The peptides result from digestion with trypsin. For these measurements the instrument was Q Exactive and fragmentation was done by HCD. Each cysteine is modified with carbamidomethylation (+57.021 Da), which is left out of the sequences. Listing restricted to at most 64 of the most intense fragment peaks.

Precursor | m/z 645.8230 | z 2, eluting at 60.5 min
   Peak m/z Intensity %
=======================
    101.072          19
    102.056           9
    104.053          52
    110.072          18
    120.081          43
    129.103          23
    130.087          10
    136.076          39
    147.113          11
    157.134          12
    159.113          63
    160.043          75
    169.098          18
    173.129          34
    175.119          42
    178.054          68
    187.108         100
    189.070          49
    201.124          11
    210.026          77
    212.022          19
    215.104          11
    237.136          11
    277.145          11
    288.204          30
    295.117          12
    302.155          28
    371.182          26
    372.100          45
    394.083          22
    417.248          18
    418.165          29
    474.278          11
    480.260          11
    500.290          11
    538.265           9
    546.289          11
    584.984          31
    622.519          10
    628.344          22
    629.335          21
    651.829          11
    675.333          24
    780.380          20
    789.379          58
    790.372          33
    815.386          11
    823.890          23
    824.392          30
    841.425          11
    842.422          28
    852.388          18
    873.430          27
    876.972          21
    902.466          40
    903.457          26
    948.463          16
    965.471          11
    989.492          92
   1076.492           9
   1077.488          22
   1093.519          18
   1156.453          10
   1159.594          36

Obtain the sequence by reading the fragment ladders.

Precursor record: m/z 645.8230 | charge 2+ | neutral mass 1289.631 Da.

y series, reading in from the C-terminus, initial value water plus a proton (19.018):
y1 175.119: +156.101 = R
y2 288.204: +113.085 = L/I
y3 417.248: +129.044 = E
y4 546.289: +129.041 = E
y5 675.333: +129.044 = E
y6 789.379: +114.046 = N
y7 902.466: +113.087 = L/I
y8 989.492: +87.026 = S
y10 1159.594: +170.102 = tentatively A + V, or G + L/I, order unknown
From: last y ion; to: whole peptide (MH+); difference: 131.04 = M

b series, read from the N-terminus, starting from a proton (1.007):
b2 189.070: +188.063 = tentatively G + M, or S + T, order unknown
b3 302.155: +113.085 = L/I

b 189.070 plus y 1159.594 differs from the neutral mass plus two protons by 57.02 = G

The match is the peptide MGLSLNEEEIR. Its calculated mass is 1289.629 Da. These steps cannot tell L from I.

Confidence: 99%
Peak identities:
y1: 175.119
y2: 288.204
y3: 417.248
y4: 546.289
y5: 675.333
y6: 789.379
y7: 902.466
y8: 989.492
y10: 1159.594
b2: 189.070
b3: 302.155
b4-H2O: 371.182
Imm-E: 102.056
Imm-M: 104.053